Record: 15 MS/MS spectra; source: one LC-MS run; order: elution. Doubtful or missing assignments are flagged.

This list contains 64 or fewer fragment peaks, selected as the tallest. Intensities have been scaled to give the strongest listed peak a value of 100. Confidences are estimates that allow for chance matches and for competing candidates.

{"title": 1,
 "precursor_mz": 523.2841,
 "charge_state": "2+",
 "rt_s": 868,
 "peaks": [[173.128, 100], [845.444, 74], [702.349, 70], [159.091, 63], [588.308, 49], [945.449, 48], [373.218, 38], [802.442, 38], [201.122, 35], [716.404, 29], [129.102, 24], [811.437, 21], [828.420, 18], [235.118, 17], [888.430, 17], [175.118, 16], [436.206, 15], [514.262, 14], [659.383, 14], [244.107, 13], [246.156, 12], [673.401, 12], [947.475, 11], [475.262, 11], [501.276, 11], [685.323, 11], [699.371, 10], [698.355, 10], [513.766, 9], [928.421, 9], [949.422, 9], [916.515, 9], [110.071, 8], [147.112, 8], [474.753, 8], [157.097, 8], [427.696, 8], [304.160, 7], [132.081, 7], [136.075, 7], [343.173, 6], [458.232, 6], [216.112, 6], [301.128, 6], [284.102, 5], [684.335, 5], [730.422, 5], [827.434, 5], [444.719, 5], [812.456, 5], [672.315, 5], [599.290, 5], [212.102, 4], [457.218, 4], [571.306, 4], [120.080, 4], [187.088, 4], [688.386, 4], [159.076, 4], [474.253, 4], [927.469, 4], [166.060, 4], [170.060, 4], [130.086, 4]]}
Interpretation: TVEGALK(carb)ER
Confidence: probable, 90%
Mods: carbamylation on K7
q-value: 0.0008
Fragment assignments:
| m/z | ion |
|---|---|
| 175.12 | y1 |
| 304.16 | y2 |
| 475.26 | y3 |
| 659.38 | y5 |
| 716.40 | y6 |
| 845.44 | y7 |
| 201.12 | b2 |
| 571.31 | b6 |
| 699.37 | y6-NH3 |
| 827.43 | y7-H2O |
| 828.42 | y7-NH3 |
| 173.13 | a2 |

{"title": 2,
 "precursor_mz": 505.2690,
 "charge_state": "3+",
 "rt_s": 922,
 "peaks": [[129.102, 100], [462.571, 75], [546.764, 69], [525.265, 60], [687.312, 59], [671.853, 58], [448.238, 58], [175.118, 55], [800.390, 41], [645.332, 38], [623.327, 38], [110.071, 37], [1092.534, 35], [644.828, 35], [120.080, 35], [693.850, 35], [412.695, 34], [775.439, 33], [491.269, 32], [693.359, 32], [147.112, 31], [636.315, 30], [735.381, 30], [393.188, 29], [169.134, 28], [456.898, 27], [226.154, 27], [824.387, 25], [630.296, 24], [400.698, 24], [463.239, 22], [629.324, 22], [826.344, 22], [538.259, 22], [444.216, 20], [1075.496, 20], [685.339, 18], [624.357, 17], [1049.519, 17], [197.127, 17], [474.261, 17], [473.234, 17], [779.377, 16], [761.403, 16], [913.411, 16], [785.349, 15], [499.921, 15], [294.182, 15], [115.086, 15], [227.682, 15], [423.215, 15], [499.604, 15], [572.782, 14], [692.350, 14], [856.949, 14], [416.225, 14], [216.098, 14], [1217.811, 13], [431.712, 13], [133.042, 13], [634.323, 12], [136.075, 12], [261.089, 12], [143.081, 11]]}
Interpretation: KPPVPK(carb)HGWGPDR
Confidence: likely, 75%
Alternatives: K(carb)PPVPKHGWGPDR, unlikely, 5%; other, unlikely, 20%
Localization is not certain.
Fragment assignments (top candidate):
| m/z | ion |
|---|---|
| 175.12 | y1 |
| 444.22 | y4 |
| 630.30 | y5 |
| 687.31 | y6 |
| 824.39 | y7 |
| 412.70 | y7 2+ |
| 1092.53 | y9 |
| 546.76 | y9 2+ |
| 644.83 | y11 2+ |
| 693.36 | y12 2+ |
| 462.57 | y12 3+ |
| 226.15 | b2 |
| 1075.50 | y9-NH3 |
| 538.26 | y9-NH3 2+ |
| 636.32 | y11-NH3 2+ |
| 499.60 | precursor-NH3 3+ |
| 463.24 | internal PK(carb)HG |
| 110.07 | H immonium |
| 645.33 | y11 2+ 13C |

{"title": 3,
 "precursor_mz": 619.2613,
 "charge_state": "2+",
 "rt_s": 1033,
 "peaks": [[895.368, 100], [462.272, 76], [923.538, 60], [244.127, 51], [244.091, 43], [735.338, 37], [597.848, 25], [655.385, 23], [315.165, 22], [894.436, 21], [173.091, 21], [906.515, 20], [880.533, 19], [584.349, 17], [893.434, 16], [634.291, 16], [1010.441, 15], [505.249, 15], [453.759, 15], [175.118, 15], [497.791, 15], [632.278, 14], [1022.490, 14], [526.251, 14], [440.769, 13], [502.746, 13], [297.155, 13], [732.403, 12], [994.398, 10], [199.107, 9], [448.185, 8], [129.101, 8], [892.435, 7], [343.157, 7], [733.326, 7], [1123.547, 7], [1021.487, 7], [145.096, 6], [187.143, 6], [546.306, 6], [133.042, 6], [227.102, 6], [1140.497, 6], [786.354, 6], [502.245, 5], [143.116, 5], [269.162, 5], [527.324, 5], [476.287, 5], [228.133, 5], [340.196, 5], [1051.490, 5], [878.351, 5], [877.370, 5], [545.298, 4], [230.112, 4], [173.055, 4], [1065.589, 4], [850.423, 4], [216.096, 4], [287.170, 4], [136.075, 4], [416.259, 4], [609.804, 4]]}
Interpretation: GDAVC(cam)TESGWR
Confidence: confident, 99%
Mods: carbamidomethylation on C5
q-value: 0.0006
Fragment assignments:
| m/z | ion |
|---|---|
| 175.12 | y1 |
| 505.25 | y4 |
| 634.29 | y5 |
| 735.34 | y6 |
| 895.37 | y7 |
| 448.19 | y7 2+ |
| 173.06 | b2 |
| 244.09 | b3 |
| 343.16 | b4 |
| 216.10 | a3 |
| 315.17 | a4 |
| 133.04 | C(cam) immonium |

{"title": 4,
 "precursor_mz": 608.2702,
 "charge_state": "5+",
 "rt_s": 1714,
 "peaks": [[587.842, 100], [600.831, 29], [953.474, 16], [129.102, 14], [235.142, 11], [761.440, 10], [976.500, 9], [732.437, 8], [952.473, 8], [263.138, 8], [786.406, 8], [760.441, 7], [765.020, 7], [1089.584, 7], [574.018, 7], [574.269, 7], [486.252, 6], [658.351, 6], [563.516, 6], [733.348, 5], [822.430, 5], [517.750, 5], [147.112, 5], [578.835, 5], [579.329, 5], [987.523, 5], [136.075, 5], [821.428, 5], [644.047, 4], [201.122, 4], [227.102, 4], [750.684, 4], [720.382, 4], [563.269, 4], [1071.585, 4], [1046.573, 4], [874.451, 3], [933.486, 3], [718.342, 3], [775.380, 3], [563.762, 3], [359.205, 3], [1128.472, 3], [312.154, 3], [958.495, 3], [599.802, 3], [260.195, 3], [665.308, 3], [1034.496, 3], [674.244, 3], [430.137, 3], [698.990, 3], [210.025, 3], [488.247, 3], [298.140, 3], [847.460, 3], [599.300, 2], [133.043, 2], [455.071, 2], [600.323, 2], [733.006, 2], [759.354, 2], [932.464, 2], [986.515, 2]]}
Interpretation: not identified

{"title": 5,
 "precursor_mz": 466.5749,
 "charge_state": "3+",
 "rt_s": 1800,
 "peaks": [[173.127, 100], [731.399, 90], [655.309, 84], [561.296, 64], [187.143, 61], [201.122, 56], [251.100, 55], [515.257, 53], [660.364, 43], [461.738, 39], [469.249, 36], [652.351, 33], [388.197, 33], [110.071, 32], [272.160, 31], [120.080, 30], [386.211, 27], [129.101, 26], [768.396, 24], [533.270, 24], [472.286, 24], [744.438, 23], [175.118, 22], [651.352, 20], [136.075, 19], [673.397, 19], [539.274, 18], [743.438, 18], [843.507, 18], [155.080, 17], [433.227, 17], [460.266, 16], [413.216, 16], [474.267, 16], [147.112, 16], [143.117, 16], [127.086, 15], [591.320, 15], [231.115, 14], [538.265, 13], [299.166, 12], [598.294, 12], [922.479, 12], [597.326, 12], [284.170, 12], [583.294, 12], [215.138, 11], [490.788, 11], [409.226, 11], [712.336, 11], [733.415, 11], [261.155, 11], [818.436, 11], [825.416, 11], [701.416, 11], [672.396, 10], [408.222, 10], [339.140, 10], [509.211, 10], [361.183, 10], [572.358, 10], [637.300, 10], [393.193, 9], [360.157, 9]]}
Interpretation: QFTVGPLGEGGAHK
Confidence: confident, 99%
Mods: none
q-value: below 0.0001
Fragment assignments:
| m/z | ion |
|---|---|
| 147.11 | y1 |
| 284.17 | y2 |
| 469.25 | y5 |
| 598.29 | y6 |
| 655.31 | y7 |
| 768.40 | y8 |
| 433.23 | y9 2+ |
| 461.74 | y10 2+ |
| 533.27 | b5 |
| 129.10 | y1-H2O |
| 637.30 | y7-H2O |
| 360.16 | b3-NH3 |
| 515.26 | b5-H2O |
| 110.07 | H immonium |
| 120.08 | F immonium |

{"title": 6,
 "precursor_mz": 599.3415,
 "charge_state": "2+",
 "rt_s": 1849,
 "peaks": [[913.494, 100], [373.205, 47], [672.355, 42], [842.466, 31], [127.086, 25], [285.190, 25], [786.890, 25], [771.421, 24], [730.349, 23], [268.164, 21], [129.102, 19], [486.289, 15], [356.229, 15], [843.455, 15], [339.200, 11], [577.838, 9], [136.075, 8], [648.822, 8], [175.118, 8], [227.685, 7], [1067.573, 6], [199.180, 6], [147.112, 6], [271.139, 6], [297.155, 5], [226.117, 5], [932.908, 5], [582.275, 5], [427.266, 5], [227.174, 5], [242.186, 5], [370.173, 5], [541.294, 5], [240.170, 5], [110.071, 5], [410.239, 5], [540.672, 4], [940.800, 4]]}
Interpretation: LK(carb)AAVGELPEK
Confidence: probable, 90%
Mods: carbamylation on K2
Fragment assignments:
| m/z | ion |
|---|---|
| 147.11 | y1 |
| 373.21 | y3 |
| 486.29 | y4 |
| 672.36 | y6 |
| 771.42 | y7 |
| 842.47 | y8 |
| 913.49 | y9 |
| 285.19 | b2 |
| 356.23 | b3 |
| 427.27 | b4 |
| 129.10 | y1-H2O |
| 1067.57 | y10-NH3 |
| 268.16 | b2-NH3 |
| 339.20 | b3-NH3 |
| 410.24 | b4-NH3 |

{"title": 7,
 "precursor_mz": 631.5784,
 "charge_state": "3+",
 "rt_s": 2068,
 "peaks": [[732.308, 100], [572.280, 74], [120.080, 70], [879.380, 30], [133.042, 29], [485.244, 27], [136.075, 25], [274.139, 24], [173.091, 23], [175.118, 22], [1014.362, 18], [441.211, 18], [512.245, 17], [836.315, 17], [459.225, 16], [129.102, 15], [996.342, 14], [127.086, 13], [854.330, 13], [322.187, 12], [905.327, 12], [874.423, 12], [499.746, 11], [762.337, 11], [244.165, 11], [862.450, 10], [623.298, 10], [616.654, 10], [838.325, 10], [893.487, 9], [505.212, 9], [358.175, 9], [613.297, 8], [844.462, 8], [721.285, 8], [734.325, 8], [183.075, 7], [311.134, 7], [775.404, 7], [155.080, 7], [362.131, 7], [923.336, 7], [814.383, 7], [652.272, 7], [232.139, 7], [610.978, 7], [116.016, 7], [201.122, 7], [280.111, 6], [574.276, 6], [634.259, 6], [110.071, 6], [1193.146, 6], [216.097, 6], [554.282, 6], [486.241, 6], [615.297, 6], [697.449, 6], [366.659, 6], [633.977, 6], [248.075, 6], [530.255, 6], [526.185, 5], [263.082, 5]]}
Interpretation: EAQGHESDC(cam)FC(cam)SYFR
Confidence: confident, 99%
Mods: carbamidomethylation on C9 and carbamidomethylation on C11
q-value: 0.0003
Fragment assignments:
| m/z | ion |
|---|---|
| 175.12 | y1 |
| 322.19 | y2 |
| 485.24 | y3 |
| 572.28 | y4 |
| 732.31 | y5 |
| 366.66 | y5 2+ |
| 879.38 | y6 |
| 652.27 | b6 |
| 854.33 | b8 |
| 1014.36 | b9 |
| 554.28 | y4-H2O |
| 838.33 | y13-NH3 2+ |
| 183.08 | b2-H2O |
| 311.13 | b3-H2O |
| 505.21 | b5-H2O |
| 634.26 | b6-H2O |
| 721.29 | b7-H2O |
| 836.32 | b8-H2O |
| 996.34 | b9-H2O |
| 173.09 | a2 |
| 110.07 | H immonium |
| 120.08 | F immonium |
| 133.04 | C(cam) immonium |
| 136.08 | Y immonium |

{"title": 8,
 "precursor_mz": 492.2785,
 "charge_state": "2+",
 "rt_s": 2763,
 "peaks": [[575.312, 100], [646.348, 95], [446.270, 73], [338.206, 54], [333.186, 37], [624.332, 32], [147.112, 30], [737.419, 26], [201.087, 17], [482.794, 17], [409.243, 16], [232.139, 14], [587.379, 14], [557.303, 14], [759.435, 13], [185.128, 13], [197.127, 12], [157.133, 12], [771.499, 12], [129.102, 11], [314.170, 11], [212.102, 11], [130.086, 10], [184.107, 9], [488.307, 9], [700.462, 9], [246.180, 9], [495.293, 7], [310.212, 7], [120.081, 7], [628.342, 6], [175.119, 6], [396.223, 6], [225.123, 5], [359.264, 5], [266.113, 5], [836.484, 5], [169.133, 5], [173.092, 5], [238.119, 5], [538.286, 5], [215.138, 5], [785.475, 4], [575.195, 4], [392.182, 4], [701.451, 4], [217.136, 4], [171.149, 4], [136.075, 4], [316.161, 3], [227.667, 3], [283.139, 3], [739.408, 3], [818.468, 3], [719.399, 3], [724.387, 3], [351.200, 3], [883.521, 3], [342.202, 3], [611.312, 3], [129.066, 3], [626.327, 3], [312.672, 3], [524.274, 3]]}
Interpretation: (pyro)-EILAELTGR
Confidence: likely, 75%
Alternatives: other, unlikely, 25%
Fragment assignments:
| m/z | ion |
|---|---|
| 175.12 | y1 |
| 232.14 | y2 |
| 333.19 | y3 |
| 446.27 | y4 |
| 575.31 | y5 |
| 646.35 | y6 |
| 759.44 | y7 |
| 225.12 | b2 |
| 338.21 | b3 |
| 409.24 | b4 |
| 538.29 | b5 |
| 316.16 | y3-NH3 |
| 557.30 | y5-H2O |
| 628.34 | y6-H2O |
| 197.13 | a2 |
| 310.21 | a3 |
| 157.13 | internal LA-CO |
| 173.09 | internal AE-CO |
| 185.13 | internal LA |
| 201.09 | internal AE |
| 215.14 | internal LT |
| 314.17 | internal LAE |

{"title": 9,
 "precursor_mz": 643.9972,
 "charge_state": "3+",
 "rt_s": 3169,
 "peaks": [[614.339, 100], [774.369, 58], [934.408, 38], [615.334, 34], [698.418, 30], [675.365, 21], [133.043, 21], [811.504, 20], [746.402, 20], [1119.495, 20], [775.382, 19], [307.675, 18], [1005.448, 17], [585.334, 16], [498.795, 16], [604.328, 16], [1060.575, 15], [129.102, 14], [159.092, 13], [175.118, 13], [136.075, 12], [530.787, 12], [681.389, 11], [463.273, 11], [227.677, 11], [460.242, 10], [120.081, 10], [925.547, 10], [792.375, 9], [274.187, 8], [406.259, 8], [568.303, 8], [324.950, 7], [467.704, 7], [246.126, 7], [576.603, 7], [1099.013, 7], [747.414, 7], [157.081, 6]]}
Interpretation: KGDK(carb)ILLNAC(cam)C(cam)PGWVR
Confidence: probable, 85%
Alternatives: other, unlikely, 15%
Mods: carbamylation on K4, carbamidomethylation on C10 and carbamidomethylation on C11
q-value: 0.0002
Fragment assignments:
| m/z | ion |
|---|---|
| 175.12 | y1 |
| 274.19 | y2 |
| 614.34 | y5 |
| 307.68 | y5 2+ |
| 774.37 | y6 |
| 934.41 | y7 |
| 467.70 | y7 2+ |
| 1005.45 | y8 |
| 1119.50 | y9 |
| 585.33 | b5 |
| 698.42 | b6 |
| 811.50 | b7 |
| 406.26 | b7 2+ |
| 925.55 | b8 |
| 463.27 | b8 2+ |
| 498.80 | b9 2+ |
| 568.30 | b5-NH3 |
| 681.39 | b6-NH3 |
| 133.04 | C(cam) immonium |
| 159.09 | W immonium |

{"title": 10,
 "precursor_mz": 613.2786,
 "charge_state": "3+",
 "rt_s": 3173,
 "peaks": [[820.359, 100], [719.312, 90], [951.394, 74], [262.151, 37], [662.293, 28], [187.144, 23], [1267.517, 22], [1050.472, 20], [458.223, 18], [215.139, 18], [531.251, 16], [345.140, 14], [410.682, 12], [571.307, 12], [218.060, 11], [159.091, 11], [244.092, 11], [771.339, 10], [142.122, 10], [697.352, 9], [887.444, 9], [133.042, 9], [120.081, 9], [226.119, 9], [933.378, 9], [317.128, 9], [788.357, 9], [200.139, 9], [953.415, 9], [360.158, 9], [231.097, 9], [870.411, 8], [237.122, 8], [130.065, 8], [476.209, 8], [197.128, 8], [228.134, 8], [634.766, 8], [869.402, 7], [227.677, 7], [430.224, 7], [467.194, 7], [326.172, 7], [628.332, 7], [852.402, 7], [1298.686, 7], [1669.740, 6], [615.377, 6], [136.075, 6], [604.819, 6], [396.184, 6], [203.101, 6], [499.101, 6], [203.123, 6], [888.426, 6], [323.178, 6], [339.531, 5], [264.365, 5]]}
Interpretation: ITENIGC(cam)VMTGMT(-h2o)ADSR
Confidence: possible, 50%
Alternatives: ITENIGC(cam)VMTGMTAD(-h2o)SR, possible, 40%
Localization is not certain.
Fragment assignments (top candidate):
| m/z | ion |
|---|---|
| 262.15 | y2 |
| 531.25 | y5 |
| 662.29 | y6 |
| 719.31 | y7 |
| 360.16 | y7 2+ |
| 820.36 | y8 |
| 410.68 | y8 2+ |
| 951.39 | y9 |
| 476.21 | y9 2+ |
| 1050.47 | y10 |
| 1267.52 | y12 |
| 215.14 | b2 |
| 458.22 | b4 |
| 571.31 | b5 |
| 628.33 | b6 |
| 788.36 | b7 |
| 933.38 | y9-H2O |
| 467.19 | y9-H2O 2+ |
| 197.13 | b2-H2O |
| 326.17 | b3-H2O |
| 771.34 | b7-NH3 |
| 870.41 | b8-NH3 |
| 187.14 | a2 |
| 200.14 | internal NI-CO |
| 203.10 | internal TE-CO |
| 218.06 | internal GC(cam) |
| 228.13 | internal NI |
| 231.10 | internal TE |
| 244.09 | internal EN |
| 317.13 | internal GC(cam)V |
| 345.14 | internal TEN |
| 133.04 | C(cam) immonium |

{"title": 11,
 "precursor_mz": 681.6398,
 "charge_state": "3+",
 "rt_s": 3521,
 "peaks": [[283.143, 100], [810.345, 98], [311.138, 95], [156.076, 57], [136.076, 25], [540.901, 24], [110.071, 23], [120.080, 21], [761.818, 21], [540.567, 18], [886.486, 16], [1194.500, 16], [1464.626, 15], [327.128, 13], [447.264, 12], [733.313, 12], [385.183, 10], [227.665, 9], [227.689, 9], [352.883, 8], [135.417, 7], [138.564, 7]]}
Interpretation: FYIPGGDVTC(cam)HYTFTQH
Confidence: probable, 90%
Mods: carbamidomethylation on C10
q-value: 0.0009
Fragment assignments:
| m/z | ion |
|---|---|
| 156.08 | y1 |
| 385.18 | y3 |
| 1194.50 | y9 |
| 733.31 | y12 2+ |
| 761.82 | y13 2+ |
| 810.35 | y14 2+ |
| 540.57 | y14 3+ |
| 311.14 | b2 |
| 283.14 | a2 |
| 327.13 | internal PGGD |
| 110.07 | H immonium |
| 120.08 | F immonium |
| 136.08 | Y immonium |
| 540.90 | y14 3+ 13C |

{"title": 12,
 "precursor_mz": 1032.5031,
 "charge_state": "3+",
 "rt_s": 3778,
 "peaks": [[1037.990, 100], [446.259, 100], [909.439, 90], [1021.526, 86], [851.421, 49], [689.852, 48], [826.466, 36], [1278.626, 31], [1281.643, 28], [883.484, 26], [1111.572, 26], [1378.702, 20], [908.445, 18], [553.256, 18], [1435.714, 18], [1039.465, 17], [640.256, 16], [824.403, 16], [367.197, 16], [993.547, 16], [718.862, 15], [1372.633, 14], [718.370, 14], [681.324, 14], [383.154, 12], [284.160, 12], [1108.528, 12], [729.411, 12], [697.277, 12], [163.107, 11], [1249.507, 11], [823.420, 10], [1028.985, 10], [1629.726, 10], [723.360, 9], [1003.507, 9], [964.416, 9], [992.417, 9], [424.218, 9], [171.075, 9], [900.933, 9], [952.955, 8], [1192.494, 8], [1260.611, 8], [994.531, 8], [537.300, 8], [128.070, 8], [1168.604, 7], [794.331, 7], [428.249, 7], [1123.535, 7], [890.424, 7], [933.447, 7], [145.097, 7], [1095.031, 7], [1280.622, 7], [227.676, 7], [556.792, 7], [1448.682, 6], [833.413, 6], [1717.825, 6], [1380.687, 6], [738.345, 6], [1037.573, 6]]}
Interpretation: GIP(ox)GPVGEQGLP(ox)GSP(ox)GPDGPP(ox)GPMGP(ox)P(ox)GLP(ox)GLK
Confidence: possible, 40%
Alternatives: other, possible, 60%
Fragment assignments:
| m/z | ion |
|---|---|
| 826.47 | y8 |
| 883.48 | y9 |
| 1111.57 | y11 |
| 1168.60 | y12 |
| 1281.64 | y13 |
| 1378.70 | y14 |
| 689.85 | y14 2+ |
| 1435.71 | y15 |
| 718.37 | y15 2+ |
| 824.40 | y17 2+ |
| 909.44 | y19 2+ |
| 952.96 | y20 2+ |
| 1037.99 | y22 2+ |
| 284.16 | b3 |
| 537.30 | b6 |
| 723.36 | b8 |
| 851.42 | b9 |
| 908.45 | b10 |
| 1021.53 | b11 |
| 1278.63 | b14 |
| 1448.68 | b16 |
| 900.93 | y19-NH3 2+ |
| 1028.99 | y22-H2O 2+ |
| 833.41 | b9-H2O |
| 890.42 | b10-H2O |
| 1003.51 | b11-H2O |
| 1260.61 | b14-H2O |
| 171.08 | internal P(ox)G |
| 367.20 | internal P(ox)GPV |
| 383.15 | internal P(ox)GPD |
| 424.22 | internal P(ox)GPVG |
| 553.26 | internal P(ox)GPVGE |

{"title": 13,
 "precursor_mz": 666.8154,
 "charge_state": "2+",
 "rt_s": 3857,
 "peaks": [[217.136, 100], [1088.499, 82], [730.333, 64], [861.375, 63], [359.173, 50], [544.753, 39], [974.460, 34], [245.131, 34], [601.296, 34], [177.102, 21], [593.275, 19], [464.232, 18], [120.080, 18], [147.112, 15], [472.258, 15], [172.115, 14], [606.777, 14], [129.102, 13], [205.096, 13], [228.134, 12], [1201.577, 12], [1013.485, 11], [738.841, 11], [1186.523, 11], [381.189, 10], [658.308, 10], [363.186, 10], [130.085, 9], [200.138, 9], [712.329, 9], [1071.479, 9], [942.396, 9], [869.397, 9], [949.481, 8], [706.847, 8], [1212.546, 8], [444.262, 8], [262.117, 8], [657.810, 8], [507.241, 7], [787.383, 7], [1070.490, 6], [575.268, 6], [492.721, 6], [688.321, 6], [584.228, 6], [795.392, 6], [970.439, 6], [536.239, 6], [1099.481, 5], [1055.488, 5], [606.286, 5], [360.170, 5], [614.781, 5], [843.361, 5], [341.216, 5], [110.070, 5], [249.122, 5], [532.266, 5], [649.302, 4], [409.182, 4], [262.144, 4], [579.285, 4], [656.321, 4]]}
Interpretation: MLNLMHETTDK
Confidence: confident, 99%
Mods: none
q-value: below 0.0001
Fragment assignments:
| m/z | ion |
|---|---|
| 147.11 | y1 |
| 363.19 | y3 |
| 464.23 | y4 |
| 593.28 | y5 |
| 730.33 | y6 |
| 861.38 | y7 |
| 974.46 | y8 |
| 1088.50 | y9 |
| 544.75 | y9 2+ |
| 1201.58 | y10 |
| 601.30 | y10 2+ |
| 245.13 | b2 |
| 359.17 | b3 |
| 472.26 | b4 |
| 869.40 | b7 |
| 970.44 | b8 |
| 1186.52 | b10 |
| 129.10 | y1-H2O |
| 130.09 | y1-NH3 |
| 575.27 | y5-H2O |
| 712.33 | y6-H2O |
| 843.36 | y7-H2O |
| 1070.49 | y9-H2O |
| 536.24 | y9-NH3 2+ |
| 217.14 | a2 |
| 444.26 | a4 |
| 657.81 | precursor-H2O 2+ |
| 658.31 | precursor-NH3 2+ |
| 200.14 | internal LN-CO |
| 228.13 | internal LN |
| 341.22 | internal LNL |
| 110.07 | H immonium |

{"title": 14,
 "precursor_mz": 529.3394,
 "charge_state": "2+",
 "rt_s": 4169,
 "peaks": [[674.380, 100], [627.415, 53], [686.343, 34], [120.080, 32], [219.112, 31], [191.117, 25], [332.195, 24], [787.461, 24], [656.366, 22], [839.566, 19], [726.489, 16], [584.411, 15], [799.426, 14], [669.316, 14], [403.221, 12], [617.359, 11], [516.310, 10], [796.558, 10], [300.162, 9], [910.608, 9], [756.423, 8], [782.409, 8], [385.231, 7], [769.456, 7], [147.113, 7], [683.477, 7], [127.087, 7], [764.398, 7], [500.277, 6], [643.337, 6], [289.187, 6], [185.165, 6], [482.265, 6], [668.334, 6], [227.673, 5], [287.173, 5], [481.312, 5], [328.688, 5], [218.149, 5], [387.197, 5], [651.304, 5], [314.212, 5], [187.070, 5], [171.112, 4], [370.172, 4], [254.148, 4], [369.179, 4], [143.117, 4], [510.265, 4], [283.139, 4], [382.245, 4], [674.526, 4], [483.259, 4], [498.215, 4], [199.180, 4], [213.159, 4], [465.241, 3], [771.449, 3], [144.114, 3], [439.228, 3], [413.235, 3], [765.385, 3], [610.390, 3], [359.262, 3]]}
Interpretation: FALVPK(carb)LVK
Confidence: probable, 85%
Alternatives: FALVPKLVK(carb), unlikely, 5%
Localization is not certain.
Mods: carbamylation on K6
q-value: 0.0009
Fragment assignments (top candidate):
| m/z | ion |
|---|---|
| 147.11 | y1 |
| 359.26 | y3 |
| 627.42 | y5 |
| 314.21 | y5 2+ |
| 726.49 | y6 |
| 839.57 | y7 |
| 910.61 | y8 |
| 219.11 | b2 |
| 332.20 | b3 |
| 610.39 | y5-NH3 |
| 191.12 | a2 |
| 382.25 | internal PK(carb)L |
| 481.31 | internal LVPK(carb) |
| 120.08 | F immonium |

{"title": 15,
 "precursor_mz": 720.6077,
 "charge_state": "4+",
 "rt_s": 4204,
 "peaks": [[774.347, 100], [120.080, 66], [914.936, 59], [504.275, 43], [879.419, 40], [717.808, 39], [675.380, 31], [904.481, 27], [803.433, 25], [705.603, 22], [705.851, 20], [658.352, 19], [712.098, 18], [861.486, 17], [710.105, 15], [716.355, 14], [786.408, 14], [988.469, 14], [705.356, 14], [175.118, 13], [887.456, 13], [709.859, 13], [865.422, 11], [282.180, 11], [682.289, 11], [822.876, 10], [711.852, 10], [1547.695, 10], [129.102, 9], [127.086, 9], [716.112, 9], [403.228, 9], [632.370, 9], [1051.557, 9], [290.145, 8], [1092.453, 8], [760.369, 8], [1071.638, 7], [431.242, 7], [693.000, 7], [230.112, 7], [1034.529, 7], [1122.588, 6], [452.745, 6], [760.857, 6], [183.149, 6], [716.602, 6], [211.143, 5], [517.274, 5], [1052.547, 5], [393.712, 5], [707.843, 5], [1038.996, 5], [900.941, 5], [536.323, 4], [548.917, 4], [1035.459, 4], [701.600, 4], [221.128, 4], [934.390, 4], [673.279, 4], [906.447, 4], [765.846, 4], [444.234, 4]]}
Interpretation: KGETFSC(cam)MVGHEALPLAFTQK(carb)TIDR
Confidence: probable, 90%
Mods: carbamidomethylation on C7 and carbamylation on K21
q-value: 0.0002
Fragment assignments:
| m/z | ion |
|---|---|
| 175.12 | y1 |
| 290.15 | y2 |
| 403.23 | y3 |
| 504.28 | y4 |
| 675.38 | y5 |
| 803.43 | y6 |
| 904.48 | y7 |
| 452.75 | y7 2+ |
| 1051.56 | y8 |
| 1122.59 | y9 |
| 682.29 | b12 2+ |
| 717.81 | b13 2+ |
| 1547.70 | b14 |
| 774.35 | b14 2+ |
| 822.88 | b15 2+ |
| 548.92 | b15 3+ |
| 879.42 | b16 2+ |
| 914.94 | b17 2+ |
| 988.47 | b18 2+ |
| 1039.00 | b19 2+ |
| 693.00 | b19 3+ |
| 658.35 | y5-NH3 |
| 786.41 | y6-NH3 |
| 393.71 | y6-NH3 2+ |
| 887.46 | y7-NH3 |
| 444.23 | y7-NH3 2+ |
| 1034.53 | y8-NH3 |
| 517.27 | y8-H2O 2+ |
| 673.28 | b12-H2O 2+ |
| 716.36 | precursor-NH3 4+ |
| 183.15 | internal LP-CO |
| 211.14 | internal LP |
| 230.11 | internal TQ |
| 282.18 | internal ALP |
| 120.08 | F immonium |
| 716.60 | precursor-NH3 4+ 13C |

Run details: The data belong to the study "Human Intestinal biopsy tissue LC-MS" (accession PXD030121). The sample under study is from Homo sapiens. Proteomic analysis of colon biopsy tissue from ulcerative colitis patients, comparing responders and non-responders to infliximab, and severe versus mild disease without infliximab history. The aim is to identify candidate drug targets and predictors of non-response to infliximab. Sample details: material: colon biopsy tissue; clinical group: severe ulcerative colitis; treatment: none (no infliximab history). Enzymatic digestion was performed using trypsin. Acquisition details: instrument Orbitrap Exploris 480, fragmentation HCD.